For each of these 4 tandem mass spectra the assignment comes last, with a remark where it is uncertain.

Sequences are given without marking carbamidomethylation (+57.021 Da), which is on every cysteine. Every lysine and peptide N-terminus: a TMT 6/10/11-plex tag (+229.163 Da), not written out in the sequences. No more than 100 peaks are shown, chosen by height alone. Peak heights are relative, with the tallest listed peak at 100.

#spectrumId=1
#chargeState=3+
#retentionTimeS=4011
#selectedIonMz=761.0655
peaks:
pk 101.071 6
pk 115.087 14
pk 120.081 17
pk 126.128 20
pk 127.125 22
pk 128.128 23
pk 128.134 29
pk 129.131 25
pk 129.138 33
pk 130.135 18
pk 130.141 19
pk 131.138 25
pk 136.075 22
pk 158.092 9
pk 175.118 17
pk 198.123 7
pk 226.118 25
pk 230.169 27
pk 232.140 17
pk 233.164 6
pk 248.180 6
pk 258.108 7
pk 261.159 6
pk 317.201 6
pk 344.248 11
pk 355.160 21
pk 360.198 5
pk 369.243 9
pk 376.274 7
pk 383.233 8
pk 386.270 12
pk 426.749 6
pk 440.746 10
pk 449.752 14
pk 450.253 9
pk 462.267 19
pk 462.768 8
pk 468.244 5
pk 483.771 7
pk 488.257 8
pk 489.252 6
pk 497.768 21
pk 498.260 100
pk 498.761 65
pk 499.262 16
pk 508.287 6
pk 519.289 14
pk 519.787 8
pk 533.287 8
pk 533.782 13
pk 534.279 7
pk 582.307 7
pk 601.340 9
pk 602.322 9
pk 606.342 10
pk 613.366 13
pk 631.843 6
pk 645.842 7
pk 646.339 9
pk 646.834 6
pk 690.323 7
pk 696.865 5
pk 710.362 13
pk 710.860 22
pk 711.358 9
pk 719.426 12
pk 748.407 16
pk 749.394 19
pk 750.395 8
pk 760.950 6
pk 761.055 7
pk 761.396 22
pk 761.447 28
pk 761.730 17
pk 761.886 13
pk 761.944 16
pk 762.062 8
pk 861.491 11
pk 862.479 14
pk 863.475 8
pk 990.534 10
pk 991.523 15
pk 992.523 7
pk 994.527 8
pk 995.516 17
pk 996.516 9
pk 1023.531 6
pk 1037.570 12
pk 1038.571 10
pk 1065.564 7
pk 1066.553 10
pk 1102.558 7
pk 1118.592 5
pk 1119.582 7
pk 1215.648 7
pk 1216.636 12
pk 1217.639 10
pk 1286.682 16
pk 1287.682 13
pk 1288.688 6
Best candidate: unknown

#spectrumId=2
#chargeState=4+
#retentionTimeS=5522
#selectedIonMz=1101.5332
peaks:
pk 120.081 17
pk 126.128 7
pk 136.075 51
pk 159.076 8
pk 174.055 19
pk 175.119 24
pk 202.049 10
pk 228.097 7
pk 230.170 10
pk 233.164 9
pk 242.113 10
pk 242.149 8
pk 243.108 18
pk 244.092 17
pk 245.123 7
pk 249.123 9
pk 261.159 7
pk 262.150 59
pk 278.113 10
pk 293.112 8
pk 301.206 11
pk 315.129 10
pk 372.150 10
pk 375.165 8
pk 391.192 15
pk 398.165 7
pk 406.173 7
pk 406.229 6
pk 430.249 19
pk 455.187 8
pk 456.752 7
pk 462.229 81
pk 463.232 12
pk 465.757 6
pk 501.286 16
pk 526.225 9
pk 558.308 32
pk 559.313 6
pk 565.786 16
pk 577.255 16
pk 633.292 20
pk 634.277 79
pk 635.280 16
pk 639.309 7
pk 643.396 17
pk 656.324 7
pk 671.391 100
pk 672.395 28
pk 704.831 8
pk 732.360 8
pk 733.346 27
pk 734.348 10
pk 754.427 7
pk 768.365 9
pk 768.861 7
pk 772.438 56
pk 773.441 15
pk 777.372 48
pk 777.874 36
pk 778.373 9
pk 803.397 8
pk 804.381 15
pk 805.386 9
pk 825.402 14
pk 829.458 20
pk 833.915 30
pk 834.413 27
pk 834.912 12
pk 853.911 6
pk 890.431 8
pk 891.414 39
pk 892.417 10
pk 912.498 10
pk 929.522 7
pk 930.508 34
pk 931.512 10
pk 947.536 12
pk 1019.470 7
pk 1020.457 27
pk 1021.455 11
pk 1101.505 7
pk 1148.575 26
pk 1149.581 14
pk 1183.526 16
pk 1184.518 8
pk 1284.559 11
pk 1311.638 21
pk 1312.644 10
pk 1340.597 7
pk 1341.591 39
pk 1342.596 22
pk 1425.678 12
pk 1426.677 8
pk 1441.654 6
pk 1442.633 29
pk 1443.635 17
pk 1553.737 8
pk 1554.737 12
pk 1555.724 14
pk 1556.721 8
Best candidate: no peptide assigned

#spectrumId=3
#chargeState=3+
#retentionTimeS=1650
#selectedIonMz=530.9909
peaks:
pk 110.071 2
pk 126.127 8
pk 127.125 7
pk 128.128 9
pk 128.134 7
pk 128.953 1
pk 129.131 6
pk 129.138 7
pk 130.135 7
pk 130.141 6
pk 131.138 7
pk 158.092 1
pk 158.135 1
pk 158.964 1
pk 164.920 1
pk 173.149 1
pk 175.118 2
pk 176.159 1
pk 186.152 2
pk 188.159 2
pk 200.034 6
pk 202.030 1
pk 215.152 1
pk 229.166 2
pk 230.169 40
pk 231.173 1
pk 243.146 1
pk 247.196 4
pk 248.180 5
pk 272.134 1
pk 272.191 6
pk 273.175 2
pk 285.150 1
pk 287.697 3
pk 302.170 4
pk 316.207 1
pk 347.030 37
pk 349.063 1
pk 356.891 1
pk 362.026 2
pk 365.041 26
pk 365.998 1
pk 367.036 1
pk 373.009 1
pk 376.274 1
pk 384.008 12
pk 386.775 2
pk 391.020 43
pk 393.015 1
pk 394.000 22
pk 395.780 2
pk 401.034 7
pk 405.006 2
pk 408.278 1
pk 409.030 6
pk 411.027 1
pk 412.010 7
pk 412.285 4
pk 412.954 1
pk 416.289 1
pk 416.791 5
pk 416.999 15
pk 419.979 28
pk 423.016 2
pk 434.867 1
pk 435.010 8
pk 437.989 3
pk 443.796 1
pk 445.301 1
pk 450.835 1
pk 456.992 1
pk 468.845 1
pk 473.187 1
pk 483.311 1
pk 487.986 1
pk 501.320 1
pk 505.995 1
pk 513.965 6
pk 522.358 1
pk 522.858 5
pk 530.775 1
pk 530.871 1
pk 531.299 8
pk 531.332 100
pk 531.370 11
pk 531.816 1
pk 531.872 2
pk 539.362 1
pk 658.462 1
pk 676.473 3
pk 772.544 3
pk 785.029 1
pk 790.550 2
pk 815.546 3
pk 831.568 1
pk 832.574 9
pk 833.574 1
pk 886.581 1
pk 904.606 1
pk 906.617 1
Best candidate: no confident match

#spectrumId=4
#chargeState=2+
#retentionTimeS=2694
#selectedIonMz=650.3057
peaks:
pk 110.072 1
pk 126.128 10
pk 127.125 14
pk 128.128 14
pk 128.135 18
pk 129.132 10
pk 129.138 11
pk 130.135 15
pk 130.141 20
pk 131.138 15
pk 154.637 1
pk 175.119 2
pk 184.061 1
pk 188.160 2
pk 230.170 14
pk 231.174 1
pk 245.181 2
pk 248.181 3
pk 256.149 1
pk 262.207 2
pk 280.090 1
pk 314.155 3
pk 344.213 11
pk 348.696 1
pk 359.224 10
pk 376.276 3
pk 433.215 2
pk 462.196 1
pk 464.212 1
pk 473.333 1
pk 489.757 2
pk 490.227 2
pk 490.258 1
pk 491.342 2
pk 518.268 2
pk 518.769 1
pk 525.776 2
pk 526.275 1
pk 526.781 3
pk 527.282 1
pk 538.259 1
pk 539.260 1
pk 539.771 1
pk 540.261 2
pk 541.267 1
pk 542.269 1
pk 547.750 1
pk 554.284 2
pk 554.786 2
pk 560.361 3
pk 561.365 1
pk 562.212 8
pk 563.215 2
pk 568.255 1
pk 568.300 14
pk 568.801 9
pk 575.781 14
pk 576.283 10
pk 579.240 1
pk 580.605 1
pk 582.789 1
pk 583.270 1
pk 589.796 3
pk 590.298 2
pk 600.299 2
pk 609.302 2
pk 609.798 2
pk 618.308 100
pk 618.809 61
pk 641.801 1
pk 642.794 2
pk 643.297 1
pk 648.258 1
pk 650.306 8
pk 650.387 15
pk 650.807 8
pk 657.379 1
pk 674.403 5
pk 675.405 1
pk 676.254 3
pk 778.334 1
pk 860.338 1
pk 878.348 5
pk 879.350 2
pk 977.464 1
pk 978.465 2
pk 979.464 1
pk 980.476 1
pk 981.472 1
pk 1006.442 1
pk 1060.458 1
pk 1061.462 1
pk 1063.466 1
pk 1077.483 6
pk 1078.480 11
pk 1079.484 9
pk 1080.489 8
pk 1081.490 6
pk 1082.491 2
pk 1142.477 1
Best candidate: not identified

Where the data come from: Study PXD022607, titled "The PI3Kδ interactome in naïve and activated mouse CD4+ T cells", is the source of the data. Origin (species): Mus musculus. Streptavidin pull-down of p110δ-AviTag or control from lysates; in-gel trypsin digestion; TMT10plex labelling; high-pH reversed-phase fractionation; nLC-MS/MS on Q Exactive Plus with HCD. Sample details: material: CD4+ T cell blasts; extract: streptavidin affinity purification; mixed: p110δ-AviTag vs control pull-down, unstimulated vs TCR-stimulated. Peptides were produced with trypsin as the protease. Instrument: Q Exactive Plus, HCD.